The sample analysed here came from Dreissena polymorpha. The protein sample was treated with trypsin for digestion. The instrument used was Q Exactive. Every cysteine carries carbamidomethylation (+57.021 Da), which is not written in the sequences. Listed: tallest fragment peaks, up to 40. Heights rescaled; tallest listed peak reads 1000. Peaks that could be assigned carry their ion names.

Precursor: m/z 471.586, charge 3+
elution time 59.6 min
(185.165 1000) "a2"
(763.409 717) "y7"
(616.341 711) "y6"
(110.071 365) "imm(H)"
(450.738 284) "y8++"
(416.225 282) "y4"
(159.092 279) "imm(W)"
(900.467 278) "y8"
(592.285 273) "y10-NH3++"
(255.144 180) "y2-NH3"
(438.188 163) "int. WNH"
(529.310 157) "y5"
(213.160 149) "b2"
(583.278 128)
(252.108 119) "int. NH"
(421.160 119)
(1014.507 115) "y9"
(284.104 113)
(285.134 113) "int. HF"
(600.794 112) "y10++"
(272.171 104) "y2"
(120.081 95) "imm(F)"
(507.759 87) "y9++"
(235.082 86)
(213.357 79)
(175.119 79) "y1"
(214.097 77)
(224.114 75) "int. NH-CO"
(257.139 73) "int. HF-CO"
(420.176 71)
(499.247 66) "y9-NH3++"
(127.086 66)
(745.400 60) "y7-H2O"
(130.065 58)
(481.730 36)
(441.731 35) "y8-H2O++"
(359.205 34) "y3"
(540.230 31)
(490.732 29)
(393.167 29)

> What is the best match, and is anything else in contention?
* LVWNHFSLGSPR, probability 0.99